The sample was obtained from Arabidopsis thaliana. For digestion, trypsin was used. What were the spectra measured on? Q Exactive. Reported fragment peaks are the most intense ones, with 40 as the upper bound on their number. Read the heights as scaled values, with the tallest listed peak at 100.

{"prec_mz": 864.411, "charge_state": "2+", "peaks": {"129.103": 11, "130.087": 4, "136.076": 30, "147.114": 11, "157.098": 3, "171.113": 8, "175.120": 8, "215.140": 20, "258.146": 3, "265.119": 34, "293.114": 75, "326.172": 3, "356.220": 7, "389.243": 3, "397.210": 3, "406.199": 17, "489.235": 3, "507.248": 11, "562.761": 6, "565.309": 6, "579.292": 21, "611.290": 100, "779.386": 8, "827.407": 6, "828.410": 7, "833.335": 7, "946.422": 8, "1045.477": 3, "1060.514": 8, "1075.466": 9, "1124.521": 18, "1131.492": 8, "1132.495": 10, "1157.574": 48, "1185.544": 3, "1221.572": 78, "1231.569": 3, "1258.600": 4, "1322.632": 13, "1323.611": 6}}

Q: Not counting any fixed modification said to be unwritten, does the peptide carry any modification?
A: Yes, list oxidation on M8.

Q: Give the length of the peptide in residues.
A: 15 residues long.

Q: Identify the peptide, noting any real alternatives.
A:
1. YEITPPTM[Oxidation]SSSEIEK | 0.99

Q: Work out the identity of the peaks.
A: 611.29 -> y11^2 | 1221.57 -> y11 | 293.11 -> b2 | 1157.57 -> y11-CH4SO | 265.12 -> a2 | 136.08 -> immonium Y | 579.29 -> y11-CH4SO^2 | 215.14 -> int. IT | 1124.52 -> y10 | 406.20 -> b3 | 1322.63 -> y12 | 507.25 -> b4 | 147.11 -> y1 | 129.10 -> y1-H2O | 779.39 -> y7 | 562.76 -> y10^2 | 130.09 -> y1-NH3 | 489.24 -> b4-H2O | 258.15 -> y2-H2O | 397.21 -> int. TPPT | 389.24 -> y3